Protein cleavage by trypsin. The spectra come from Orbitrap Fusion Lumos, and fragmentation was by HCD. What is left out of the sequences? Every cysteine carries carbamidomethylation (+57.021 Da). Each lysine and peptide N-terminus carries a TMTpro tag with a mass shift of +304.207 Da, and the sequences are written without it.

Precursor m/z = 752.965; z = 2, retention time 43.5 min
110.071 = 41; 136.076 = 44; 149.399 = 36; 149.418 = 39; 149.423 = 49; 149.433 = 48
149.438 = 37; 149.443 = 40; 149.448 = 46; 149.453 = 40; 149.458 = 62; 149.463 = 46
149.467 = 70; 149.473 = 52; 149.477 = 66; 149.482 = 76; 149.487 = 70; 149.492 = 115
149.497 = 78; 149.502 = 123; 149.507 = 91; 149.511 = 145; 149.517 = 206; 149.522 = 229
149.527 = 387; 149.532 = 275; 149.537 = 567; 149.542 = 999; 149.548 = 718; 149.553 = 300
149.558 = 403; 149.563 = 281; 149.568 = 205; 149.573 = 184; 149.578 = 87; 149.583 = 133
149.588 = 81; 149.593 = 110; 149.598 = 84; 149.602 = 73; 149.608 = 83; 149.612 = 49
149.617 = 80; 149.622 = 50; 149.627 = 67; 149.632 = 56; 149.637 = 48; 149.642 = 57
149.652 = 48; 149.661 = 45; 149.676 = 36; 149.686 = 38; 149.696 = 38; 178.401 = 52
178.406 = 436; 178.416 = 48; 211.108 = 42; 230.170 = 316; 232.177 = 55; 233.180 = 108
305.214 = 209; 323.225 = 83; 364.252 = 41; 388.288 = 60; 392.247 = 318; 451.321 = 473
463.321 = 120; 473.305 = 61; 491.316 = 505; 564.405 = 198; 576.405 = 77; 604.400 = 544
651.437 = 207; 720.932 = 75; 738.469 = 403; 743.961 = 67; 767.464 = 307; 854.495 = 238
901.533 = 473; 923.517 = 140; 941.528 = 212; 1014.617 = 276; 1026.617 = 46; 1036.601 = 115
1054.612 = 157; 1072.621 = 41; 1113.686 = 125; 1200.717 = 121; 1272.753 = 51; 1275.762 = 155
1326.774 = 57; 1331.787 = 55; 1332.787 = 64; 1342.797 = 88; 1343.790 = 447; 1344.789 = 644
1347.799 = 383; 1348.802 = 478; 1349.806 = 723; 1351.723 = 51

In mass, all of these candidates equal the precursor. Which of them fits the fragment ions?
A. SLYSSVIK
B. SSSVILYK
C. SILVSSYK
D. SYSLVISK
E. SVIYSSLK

E, which is SVIYSSLK. Matches (b and y ions) = 6 for A, 4 for B, 4 for C, 6 for D and 14 for E.

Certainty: 99%
What each peak is: y1 at 451.321 | y2 at 564.405 | y3 at 651.437 | y4 at 738.469 | y5 at 901.533 | y6 at 1014.617 | y7 at 1113.686 | b1 at 392.247 | b2 at 491.316 | b3 at 604.400 | b4 at 767.464 | b5 at 854.495 | b6 at 941.528 | b7 at 1054.612 | b2-H2O at 473.305 | b6-H2O at 923.517 | b7-H2O at 1036.601 | a1 at 364.252 | a2 at 463.321 | a3 at 576.405 | a7 at 1026.617 | parent-H2O(2+) at 743.961 | imm Y at 136.076 | cleaved tag at 305.214